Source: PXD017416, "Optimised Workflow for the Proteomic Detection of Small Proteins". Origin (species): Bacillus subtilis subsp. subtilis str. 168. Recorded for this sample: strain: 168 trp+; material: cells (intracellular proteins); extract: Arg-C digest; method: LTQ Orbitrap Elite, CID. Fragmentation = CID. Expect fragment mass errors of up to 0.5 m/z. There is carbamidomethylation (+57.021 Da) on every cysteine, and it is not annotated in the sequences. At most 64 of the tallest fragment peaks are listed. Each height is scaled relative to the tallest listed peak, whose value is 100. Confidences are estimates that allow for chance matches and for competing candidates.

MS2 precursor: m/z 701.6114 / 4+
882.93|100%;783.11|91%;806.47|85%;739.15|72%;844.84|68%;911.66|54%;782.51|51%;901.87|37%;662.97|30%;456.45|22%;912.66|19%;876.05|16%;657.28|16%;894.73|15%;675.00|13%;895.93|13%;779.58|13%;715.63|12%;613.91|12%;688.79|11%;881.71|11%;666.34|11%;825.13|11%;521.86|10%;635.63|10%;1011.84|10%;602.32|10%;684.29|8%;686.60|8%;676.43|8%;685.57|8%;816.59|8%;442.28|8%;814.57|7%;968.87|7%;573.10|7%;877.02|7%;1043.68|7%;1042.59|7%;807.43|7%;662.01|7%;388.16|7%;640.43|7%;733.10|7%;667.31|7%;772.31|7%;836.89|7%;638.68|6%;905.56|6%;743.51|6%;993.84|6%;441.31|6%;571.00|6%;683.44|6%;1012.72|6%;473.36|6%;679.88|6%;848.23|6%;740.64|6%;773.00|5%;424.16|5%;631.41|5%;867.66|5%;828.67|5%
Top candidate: TGNDAMEVFEQALKNIMPVLEVKAR, probability 99%
Chemical formula: C122H203N33O38S2; Calculated monoisotopic mass: 2802.4408 Da; Cleavages seen: 15 of 24; Protein's organism: Bacillus subtilis; Order taken from the database: A5-M6, E7-V8, E10-K14, V22-R25
Peak labels:
388.16 b4
473.36 y4
521.86 y9²⁺
602.32 y5
613.91 y16³⁺
635.63 y11²⁺
662.97 y17³⁺
715.63 y6
739.15 y19³⁺
782.51 y20³⁺ or y14-H2O²⁺
806.47 y21³⁺
814.57 y7
825.13 b15²⁺
844.84 y22³⁺
881.71 b16²⁺
882.93 y23³⁺
901.87 y24³⁺
911.66 y8
912.66 y8+i
1042.59 y9